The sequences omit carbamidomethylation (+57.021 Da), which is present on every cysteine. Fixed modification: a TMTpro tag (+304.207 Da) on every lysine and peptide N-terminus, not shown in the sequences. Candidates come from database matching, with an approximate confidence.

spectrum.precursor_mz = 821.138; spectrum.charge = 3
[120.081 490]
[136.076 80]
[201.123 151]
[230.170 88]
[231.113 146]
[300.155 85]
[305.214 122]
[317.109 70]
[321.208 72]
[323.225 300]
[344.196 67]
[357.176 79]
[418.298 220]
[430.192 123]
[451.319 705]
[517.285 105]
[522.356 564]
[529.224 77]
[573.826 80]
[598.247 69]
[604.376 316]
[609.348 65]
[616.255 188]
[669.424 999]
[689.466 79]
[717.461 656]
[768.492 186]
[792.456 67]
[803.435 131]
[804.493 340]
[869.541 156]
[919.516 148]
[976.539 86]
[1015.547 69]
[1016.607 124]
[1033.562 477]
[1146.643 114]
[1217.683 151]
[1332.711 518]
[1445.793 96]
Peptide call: LWISN(+0.98)GGLADIFTVFAK
Estimated probability: 99%
Mods: deamidation on N5
Molecular formula: C105[13C]14H183N21[15N]4O30
Theoretical neutral mass: 2460.3914 Da
Matched intensity: 81%
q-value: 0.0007
Protein: Very long-chain specific acyl-CoA dehydrogenase, mitochondrial (ACADVL, P49748)
Position in protein: 248-264
Neutral mass: 2460.392 Da
Residues the ladder does not order: none
Explained peaks:
[120.081 490] = imm. F
[136.076 80] = ?
[201.123 151] = int. IS
[230.170 88] = ?
[231.113 146] = ?
[300.155 85] = int. LAD
[305.214 122] = intact tag
[317.109 70] = int. SN(+0.98)GG
[321.208 72] = ?
[323.225 300] = ?
[344.196 67] = ?
[357.176 79] = int. GLAD
[418.298 220] = b1
[430.192 123] = ?
[451.319 705] = y1
[517.285 105] = ?
[522.356 564] = y2
[529.224 77] = ?
[573.826 80] = ?
[598.247 69] = ?
[604.376 316] = b2
[609.348 65] = ?
[616.255 188] = ?
[669.424 999] = y3
[689.466 79] = a3
[717.461 656] = b3
[768.492 186] = y4
[792.456 67] = ?
[803.435 131] = ?
[804.493 340] = b4
[869.541 156] = y5
[919.516 148] = b5
[976.539 86] = b6
[1015.547 69] = b7-18
[1016.607 124] = y6
[1033.562 477] = b7
[1146.643 114] = b8
[1217.683 151] = b9
[1332.711 518] = b10
[1445.793 96] = b11

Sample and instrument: The sample was sourced from Homo sapiens. Proteolysis: trypsin. Instrument: Orbitrap Exploris 480 (fragmentation by HCD).